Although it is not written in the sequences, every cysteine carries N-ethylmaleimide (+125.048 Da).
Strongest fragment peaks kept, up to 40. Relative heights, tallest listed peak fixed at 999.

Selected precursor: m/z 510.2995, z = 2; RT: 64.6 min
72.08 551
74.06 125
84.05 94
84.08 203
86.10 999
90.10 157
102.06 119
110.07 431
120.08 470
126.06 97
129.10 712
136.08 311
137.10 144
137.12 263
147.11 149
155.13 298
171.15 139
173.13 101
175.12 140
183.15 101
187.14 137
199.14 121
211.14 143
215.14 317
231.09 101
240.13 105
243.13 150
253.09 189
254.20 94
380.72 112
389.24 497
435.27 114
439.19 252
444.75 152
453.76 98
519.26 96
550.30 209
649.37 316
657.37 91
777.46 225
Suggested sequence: LEKVDFLR 0.99
Modified residues: none
Elemental formula: C47H78N12O13
Calculated monoisotopic mass: 1018.5811 Da
Explained intensity: 52%
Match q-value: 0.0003
Protein: Geranylgeranyl transferase type-2 subunit alpha (RabGGTa, Q9VN77)
Position in protein: 430-437
Neutral mass: 1018.584 Da
Order not fixed by the main ion series: F6-L7
Fragment matches:
86.10,L/I immonium
72.08,V immonium
389.24,y_6++
120.08,F immonium
215.14,a_2
649.37,y_5
777.46,y_6
550.30,y_4
84.08,K-NH3 immonium
444.75,y_7-H2O++
243.13,b_2
175.12,y_1
102.06,E immonium
435.27,y_3
380.72,y_6-NH3++
453.76,y_7++
84.05,E-H2O immonium

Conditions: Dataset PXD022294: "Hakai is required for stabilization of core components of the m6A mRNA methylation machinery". Taxonomy: Drosophila melanogaster. Sample details: strain: S2R+; material: cells; silac mix: Hakai knockdown (heavy) vs lacZ control knockdown (light), forward. Proteins were subjected to digestion with trypsin. The fragmentation method was HCD, and the measurements were made on Q Exactive Plus.